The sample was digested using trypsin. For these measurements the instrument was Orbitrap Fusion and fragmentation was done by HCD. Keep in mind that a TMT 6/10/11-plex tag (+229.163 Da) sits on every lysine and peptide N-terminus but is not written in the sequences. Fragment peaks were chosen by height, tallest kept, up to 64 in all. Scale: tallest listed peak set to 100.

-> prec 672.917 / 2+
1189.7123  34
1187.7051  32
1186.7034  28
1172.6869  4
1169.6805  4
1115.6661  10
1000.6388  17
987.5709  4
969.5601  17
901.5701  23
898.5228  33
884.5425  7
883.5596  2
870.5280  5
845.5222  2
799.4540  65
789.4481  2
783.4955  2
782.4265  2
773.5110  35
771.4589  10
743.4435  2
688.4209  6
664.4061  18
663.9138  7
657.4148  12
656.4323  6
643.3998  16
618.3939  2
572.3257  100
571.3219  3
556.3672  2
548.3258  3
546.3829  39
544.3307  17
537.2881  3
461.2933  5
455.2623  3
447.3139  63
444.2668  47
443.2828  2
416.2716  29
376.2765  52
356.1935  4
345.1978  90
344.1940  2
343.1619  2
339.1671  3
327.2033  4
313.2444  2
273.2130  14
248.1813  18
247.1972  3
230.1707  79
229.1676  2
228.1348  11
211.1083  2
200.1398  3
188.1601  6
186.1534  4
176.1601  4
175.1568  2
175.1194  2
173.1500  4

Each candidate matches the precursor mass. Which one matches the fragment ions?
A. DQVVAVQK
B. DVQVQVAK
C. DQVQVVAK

B, i.e. DVQVQVAK.

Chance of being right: 99%
Assignments: 376.28 is y1 | 447.31 is y2 | 546.38 is y3 | 773.51 is y5 | 901.57 is y6 | 1000.64 is y7 | 345.20 is b1 | 444.27 is b2 | 572.33 is b3 | 799.45 is b5 | 898.52 is b6 | 969.56 is b7 | 656.43 is y4-H2O | 657.41 is y4-NH3 | 884.54 is y6-NH3 | 782.43 is b5-NH3 | 416.27 is a2 | 544.33 is a3 | 771.46 is a5 | 870.53 is a6 | 663.91 is precursor-H2O²⁺ | 664.41 is precursor-NH3²⁺ | 200.14 is VQ-CO internal | 228.13 is VQ internal | 327.20 is VQV internal | 356.19 is QVQ internal | 455.26 is VQVQ internal | 230.17 is cleaved tag